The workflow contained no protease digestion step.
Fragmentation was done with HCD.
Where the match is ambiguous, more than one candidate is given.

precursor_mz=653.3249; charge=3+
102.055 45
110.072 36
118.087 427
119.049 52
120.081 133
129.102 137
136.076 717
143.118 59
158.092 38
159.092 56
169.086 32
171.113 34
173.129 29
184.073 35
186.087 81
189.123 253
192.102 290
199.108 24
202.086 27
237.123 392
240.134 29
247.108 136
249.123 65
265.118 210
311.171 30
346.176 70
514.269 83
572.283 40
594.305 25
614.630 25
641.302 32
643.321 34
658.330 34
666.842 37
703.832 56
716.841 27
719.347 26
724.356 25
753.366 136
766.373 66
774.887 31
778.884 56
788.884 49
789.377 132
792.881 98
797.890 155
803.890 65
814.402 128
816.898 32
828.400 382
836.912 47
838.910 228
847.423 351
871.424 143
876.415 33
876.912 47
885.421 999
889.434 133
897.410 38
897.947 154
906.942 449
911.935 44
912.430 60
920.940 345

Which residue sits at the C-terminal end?
Valine, symbol V.

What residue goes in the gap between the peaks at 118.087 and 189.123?
The separation is 71.036, consistent with alanine (A) at residue mass 71.037.

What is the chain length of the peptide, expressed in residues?
Peptide length = 17 residues.

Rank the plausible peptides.
YTVFDRDNNRVGFANAV 99%

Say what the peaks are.
- 118.087: y(1)
- 189.123: y(2)
- 666.842: y(12)++
- 724.356: y(13)++
- 797.890: y(14)++
- 847.423: y(15)++
- 897.947: y(16)++
- 265.118: b(2)
- 897.410: b(7)
- 641.302: b(10)++
- 719.347: b(12)++
- 792.881: b(13)++
- 828.400: b(14)++
- 885.421: b(15)++
- 920.940: b(16)++
- 171.113: y(2)-H2O
- 658.330: y(12)-NH3++
- 788.884: y(14)-H2O++
- 789.377: y(14)-NH3++
- 838.910: y(15)-NH3++
- 889.434: y(16)-NH3++
- 247.108: b(2)-H2O
- 346.176: b(3)-H2O
- 876.415: b(15)-H2O++
- 876.912: b(15)-NH3++
- 911.935: b(16)-H2O++
- 912.430: b(16)-NH3++
- 237.123: a(2)
- 158.092: internal AN-CO
- 186.087: internal AN
- 120.081: imm(F)
- 136.076: imm(Y)

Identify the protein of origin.
Cathepsin D (Ctsd, P18242), residues 392 to 408.

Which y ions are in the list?
y1, y2, y12, y13, y14, y15 and y16.

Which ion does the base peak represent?
The peak at m/z 885.421 comes from b(15)++, that is, the first 15 residues (YTVFDRDNNRVGFAN), charge 2+.

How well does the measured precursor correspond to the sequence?
The error is +4.4 ppm, given a calculated m/z of 653.3220.